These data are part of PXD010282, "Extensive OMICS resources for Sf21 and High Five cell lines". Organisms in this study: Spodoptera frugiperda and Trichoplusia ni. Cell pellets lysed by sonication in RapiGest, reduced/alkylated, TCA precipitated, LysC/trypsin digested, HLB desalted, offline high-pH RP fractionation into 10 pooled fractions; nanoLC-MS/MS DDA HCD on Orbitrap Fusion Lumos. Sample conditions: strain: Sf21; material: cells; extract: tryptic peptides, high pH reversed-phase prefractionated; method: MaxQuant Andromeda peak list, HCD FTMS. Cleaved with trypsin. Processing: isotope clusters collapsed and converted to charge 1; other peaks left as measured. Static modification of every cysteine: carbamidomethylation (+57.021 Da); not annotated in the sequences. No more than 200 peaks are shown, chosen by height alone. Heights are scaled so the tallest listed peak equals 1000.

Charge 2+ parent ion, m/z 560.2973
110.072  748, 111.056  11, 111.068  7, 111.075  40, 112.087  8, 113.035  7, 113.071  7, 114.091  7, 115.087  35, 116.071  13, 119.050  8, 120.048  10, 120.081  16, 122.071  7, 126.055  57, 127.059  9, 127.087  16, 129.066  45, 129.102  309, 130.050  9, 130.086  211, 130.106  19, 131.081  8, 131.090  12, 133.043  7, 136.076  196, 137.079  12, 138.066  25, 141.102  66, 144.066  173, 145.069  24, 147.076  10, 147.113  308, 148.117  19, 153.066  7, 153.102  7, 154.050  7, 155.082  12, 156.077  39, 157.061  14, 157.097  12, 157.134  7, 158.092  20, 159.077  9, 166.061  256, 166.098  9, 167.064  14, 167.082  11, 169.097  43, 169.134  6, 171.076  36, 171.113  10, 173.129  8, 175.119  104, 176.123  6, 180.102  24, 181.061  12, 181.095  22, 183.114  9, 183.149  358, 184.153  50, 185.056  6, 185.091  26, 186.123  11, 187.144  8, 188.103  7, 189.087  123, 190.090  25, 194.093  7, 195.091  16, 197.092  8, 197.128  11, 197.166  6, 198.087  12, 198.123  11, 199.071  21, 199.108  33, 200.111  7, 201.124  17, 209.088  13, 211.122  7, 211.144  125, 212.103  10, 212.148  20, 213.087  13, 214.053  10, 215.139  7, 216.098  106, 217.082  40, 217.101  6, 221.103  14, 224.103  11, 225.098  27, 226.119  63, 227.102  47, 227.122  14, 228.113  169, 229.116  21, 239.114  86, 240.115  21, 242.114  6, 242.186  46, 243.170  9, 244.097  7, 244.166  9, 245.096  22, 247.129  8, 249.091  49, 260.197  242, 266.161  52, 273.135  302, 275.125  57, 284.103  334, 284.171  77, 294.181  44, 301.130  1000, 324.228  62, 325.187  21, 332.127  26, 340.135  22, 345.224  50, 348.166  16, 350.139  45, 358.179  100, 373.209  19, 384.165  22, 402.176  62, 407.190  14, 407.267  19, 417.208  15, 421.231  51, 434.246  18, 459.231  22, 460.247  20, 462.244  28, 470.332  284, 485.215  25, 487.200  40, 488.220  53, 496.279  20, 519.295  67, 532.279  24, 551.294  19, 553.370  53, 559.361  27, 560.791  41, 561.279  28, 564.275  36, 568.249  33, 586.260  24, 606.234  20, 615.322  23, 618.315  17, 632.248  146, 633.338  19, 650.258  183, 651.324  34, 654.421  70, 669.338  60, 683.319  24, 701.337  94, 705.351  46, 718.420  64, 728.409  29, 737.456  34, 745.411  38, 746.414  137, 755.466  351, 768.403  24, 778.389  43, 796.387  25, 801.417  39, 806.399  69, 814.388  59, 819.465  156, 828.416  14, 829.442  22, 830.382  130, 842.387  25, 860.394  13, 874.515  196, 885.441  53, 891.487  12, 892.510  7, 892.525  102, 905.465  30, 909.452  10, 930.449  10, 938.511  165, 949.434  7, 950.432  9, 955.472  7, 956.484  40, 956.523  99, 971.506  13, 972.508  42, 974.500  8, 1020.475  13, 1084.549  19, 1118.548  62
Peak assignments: y1 +K = 147.113; y2 +L = 260.197; y4 +PI = 470.332; y6 +TM[+15.9949] = 718.420; y7 +T = 819.465; y8 +H = 956.523; b2 +YH = 301.130; b3 +T = 402.176; b5 +TM[+15.9949] = 650.258; b7 +PI = 860.394; y1-H2O = 129.102; y1-NH3 = 130.086; y2-H2O = 242.186; y2-NH3 = 243.170; y5-CH4SO = 553.370; y6-CH4SO = 654.421; y7-CH4SO = 755.466; y8-CH4SO = 892.525; y8-H2O = 938.511; b3-H2O = 384.165; b4-H2O = 485.215; b5-CH4SO = 586.260; b5-H2O = 632.248; b6-CH4SO = 683.319; b7-H2O = 842.387; b8-H2O = 955.472; a2 = 273.135; precursor-H2O^2 = 551.294; int(PI-CO) = 183.149; int(PI) = 211.144; int(M[+15.9949]P-CO) = 217.101; int(HT-H2O) = 221.103; int(HT) = 239.114; int(M[+15.9949]P) = 245.096; int(TM[+15.9949]) = 249.091; int(PIL) = 324.228; int(TTM[+15.9949]-H2O) = 332.127; int(TTM[+15.9949]) = 350.139; int(M[+15.9949]PI) = 358.179; int(HTTM[+15.9949]) = 487.200; imm. H = 110.072; imm. Y = 136.076; imm. H iso1 = 111.075; y1-H2O iso1 = 130.106; y1-NH3 iso1 = 131.090; imm. Y iso1 = 137.079; y1 iso1 = 148.117; int(PI-CO) iso1 = 184.153; int(PI) iso1 = 212.148; int(HT) iso1 = 240.115
Top candidate: YHTTM[+15.9949]PILK (prob. 0.99)
PTMs: oxidation on M5
Formula: C51H82N12O14S
Precursor mass error: +0.6 ppm
Explained intensity: 56%
Backbone bonds with an ion: 6 of 8
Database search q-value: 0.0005
Organism: Spodoptera frugiperda
Order not shown by the fragments: T4-M5, P6-I7